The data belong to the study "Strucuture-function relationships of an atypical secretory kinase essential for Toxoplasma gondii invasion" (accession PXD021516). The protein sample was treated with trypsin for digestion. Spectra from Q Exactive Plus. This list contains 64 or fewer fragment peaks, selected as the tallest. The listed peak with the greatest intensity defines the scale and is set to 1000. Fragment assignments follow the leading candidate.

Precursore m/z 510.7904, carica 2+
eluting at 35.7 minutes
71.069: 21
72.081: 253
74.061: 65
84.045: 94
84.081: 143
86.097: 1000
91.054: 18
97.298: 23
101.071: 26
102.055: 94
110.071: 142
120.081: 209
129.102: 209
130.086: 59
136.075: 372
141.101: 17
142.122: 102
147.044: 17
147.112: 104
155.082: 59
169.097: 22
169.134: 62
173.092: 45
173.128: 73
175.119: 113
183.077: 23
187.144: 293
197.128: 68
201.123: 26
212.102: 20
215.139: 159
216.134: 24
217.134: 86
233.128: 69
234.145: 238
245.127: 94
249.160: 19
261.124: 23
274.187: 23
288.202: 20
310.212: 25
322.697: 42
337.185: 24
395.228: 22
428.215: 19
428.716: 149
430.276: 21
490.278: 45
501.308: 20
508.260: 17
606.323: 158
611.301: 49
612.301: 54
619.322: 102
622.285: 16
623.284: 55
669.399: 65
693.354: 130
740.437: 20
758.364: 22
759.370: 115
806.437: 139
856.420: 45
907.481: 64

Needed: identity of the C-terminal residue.
K, that is, lysine.

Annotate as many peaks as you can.
147.112 y1, 395.228 y3, 606.323 y5, 693.354 y6, 806.437 y7, 907.481 y8, 215.139 b2, 129.102 y1-H2O, 130.086 y1-NH3, 197.128 b2-H2O, 310.212 b3-H2O, 187.144 a2, 173.128 int IS-CO, 201.123 int IS, 212.102 int PN, 74.061 imm(T), 84.081 imm(K-NH3), 86.097 imm(L/I), 120.081 imm(F)

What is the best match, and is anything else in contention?
  ITISPNTFK	99%

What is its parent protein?
NADH-cytochrome b5 reductase (TGGT1_262910, A0A125YJZ9), residues 79 to 87.

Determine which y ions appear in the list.
y1, y3, y5, y6, y7 and y8.

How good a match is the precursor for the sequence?
Compared with the calculated m/z (510.7898), the error amounts to +1.1 ppm.